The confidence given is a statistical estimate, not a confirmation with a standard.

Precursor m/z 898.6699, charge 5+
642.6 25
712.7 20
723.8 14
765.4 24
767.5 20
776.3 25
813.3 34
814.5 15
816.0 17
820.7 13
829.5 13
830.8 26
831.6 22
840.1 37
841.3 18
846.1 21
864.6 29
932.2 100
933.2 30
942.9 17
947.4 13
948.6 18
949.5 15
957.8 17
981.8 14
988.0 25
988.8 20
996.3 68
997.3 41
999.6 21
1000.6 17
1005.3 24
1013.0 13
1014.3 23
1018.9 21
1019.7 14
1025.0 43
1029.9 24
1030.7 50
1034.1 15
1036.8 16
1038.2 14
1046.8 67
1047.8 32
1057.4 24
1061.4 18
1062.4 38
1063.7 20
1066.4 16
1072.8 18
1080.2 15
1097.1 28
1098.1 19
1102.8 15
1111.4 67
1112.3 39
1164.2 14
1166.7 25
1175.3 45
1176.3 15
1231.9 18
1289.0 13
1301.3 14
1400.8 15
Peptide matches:
1. LLQLKSEEMQTVQ(+0.98)QEQLLQETQALQQSFLSEKDSLLQR - long shot
2. LLQ(+0.98)LKSEEMQTVQQEQLLQETQALQQSFLSEKDSLLQR - long shot
3. LLQLKSEEMQTVQQ(+0.98)EQLLQETQALQQSFLSEKDSLLQR - long shot
4. LLQLKSEEMQ(+0.98)TVQQEQLLQETQALQQSFLSEKDSLLQR - long shot
Measured neutral mass: 4488.313 Da
Peak annotations for the first candidate: 765.4 [b13(2+)] | 829.5 [b14(2+)] | 840.1 [y14(2+)] | 932.2 [y16(2+)] | 996.3 [y17(2+)] | 1030.7 [y26(3+)] | 1046.8 [y18(2+)] | 1111.4 [y19(2+)] | 1175.3 [y20(2+)] | 1231.9 [y21(2+)] | 1400.8 [b12]

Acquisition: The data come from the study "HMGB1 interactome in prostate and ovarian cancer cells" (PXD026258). The sample was taken from Homo sapiens. Sample details: material: cancer cells. Proteolytic enzyme: trypsin. Setup: LTQ Orbitrap Velos, CID. The fragment scans are low resolution (about ±0.5 m/z).